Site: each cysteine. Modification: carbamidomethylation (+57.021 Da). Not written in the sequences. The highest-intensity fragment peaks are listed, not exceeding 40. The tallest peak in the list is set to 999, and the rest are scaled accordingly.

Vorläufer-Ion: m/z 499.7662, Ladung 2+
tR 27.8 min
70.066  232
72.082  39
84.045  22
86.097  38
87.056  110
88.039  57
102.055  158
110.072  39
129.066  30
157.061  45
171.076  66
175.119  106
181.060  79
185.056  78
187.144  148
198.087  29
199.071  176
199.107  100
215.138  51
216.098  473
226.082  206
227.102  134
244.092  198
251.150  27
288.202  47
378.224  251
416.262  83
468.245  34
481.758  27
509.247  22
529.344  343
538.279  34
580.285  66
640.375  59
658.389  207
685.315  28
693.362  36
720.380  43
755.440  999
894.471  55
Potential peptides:
  NEPELQIR	near certain, 99%
Modified residues: none; Elemental formula: C42H71N13O15; Precursor error: -1.4 ppm; Bonds covered: 6 of 7; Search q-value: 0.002; From protein: Vacuolar ATP synthase subunit E (SMACR_05215, A0A8S8ZQT9); Specificity: one end was not made by the enzyme; Order not fixed by the main ion series: N1-E2
Fragment ions:
70.07 immonium P
84.05 immonium E-18
86.10 immonium L/I
87.06 a1
102.06 immonium E
175.12 y1
199.11 int EP-28
216.10 a2
226.08 b2-18
227.10 int EP
244.09 b2
288.20 y2
378.22 y6^2
416.26 y3
468.25 int PELQ
529.34 y4
640.38 y5-18
658.39 y5
755.44 y6

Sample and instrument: The sample material stems from Sordaria macrospora. The sample: strain: R19027 (wild type); genotype: wild type; genome: PRJNA391581; material: mycelium; time: 7 days; medium: BMM liquid medium; method: trypsin digestion, pH 8. Peptides were generated by digestion with trypsin.